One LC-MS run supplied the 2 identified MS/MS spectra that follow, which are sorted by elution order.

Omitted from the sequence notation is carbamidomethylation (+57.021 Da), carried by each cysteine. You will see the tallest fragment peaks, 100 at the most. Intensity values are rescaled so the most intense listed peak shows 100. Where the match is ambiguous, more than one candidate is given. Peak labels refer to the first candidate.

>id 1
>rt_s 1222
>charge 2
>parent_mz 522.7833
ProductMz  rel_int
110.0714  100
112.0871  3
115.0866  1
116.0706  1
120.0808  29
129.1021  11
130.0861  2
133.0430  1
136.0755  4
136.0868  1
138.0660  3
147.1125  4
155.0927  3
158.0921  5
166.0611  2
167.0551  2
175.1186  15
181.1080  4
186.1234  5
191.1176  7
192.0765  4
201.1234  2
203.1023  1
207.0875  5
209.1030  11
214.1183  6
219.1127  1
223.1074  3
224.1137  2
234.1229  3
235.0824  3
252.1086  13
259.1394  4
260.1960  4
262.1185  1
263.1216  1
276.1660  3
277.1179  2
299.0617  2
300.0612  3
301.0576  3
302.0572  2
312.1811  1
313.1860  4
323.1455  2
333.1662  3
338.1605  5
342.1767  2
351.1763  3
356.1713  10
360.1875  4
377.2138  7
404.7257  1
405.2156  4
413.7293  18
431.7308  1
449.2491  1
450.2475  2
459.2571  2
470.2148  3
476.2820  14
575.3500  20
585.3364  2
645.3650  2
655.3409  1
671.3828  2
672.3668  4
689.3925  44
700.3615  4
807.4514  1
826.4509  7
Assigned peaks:
mz,ion
110.0714,immonium H
689.3925,y6
120.0808,immonium F
575.3500,y5
413.7293,y7(2+)
175.1186,y1
476.2820,y4
252.1086,HN internal
209.1030,AH internal
356.1713,b3
377.2138,y3
191.1176,a2
826.4509,y7
214.1183,NV internal
338.1605,b3-H2O
186.1234,NV-CO internal
158.0921,y1-NH3
672.3668,y6-NH3
259.1394,y2-NH3
360.1875,y3-NH3
313.1860,NVV internal
181.1080,AH-CO internal
405.2156,y7-NH3(2+)
351.1763,HNV internal
470.2148,b4
276.1660,y2
112.0871,immonium R-NH3
323.1455,AHN internal
459.2571,y4-NH3
224.1137,HN-CO internal
671.3828,y6-H2O
450.2475,HNVV internal
201.1234,VT internal
203.1023,TT internal
219.1127,b2
449.2491,y8(2+)
404.7257,y7-H2O(2+)
Best hit: FAHNVVTTR
Conf.: 99%
PTMs: none; Monoisotopic mass: 1043.5512 Da; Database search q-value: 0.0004; Order not fixed by the main ion series: none

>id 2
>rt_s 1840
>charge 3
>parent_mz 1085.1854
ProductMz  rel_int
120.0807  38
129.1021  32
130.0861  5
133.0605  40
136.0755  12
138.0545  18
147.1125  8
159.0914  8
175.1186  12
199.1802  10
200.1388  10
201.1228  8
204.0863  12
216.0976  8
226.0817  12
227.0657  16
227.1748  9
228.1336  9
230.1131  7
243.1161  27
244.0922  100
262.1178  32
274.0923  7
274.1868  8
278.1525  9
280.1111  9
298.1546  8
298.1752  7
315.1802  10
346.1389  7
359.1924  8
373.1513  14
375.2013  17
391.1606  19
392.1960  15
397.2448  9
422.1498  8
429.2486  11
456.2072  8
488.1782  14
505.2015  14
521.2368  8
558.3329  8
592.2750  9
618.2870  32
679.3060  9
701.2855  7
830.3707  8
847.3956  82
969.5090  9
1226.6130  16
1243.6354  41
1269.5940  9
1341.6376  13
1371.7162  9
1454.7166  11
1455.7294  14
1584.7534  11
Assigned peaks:
mz,ion
244.0922,b2
847.3956,y8
1243.6354,y12
120.0807,immonium F
262.1178,FN internal
129.1021,y1-H2O
618.2870,b5
391.1606,b3
375.2013,FNL internal
1226.6130,y12-NH3
227.0657,b2-NH3
392.1960,y3
373.1513,b3-H2O
488.1782,b4-NH3
505.2015,b4
226.0817,b2-H2O
200.1388,NL-CO internal
315.1802,WK internal
1371.7162,y13
278.1525,y2
679.3060,y6
397.2448,PSLV internal
592.2750,y5
228.1336,NL internal
147.1125,y1
159.0914,immonium W
216.0976,a2
456.2072,PASAE internal
422.1498,CFN internal
201.1228,SL internal
830.3707,y8-NH3
521.2368,y4
298.1752,PSL internal
230.1131,TQ internal
130.0861,y1-NH3
Best hit: DQFNLVCFNEEATQWKPSLVPASAENMK
Conf.: 90%
PTMs: only the fixed ones; Monoisotopic mass: 3252.5220 Da; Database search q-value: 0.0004; Order not fixed by the main ion series: D1-Q2, V6-W15, P17-V20, P21-A22
Further peaks fit a co-eluting peptide: LISSALELDQEYTFGQVVR, charge 2, m/z 1084.57; its peaks: y1 175.1186, b2 227.1748, y2 274.1868, y5 558.3329, y8 969.5090, y11 1341.6376, y12 1454.7166

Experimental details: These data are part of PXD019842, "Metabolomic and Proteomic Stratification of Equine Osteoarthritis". Derived from Equus caballus. Synovial fluid treated with hyaluronidase and filtered; native or ProteoMiner-depleted; trypsin (plus Lys-C for depleted) digestion; nanoLC Q Exactive, 60, 90 or 120 min gradients. The sample: material: synovial fluid; extract: ProteoMiner depleted. Proteins were cut into peptides with trypsin. The instrument used was Q Exactive.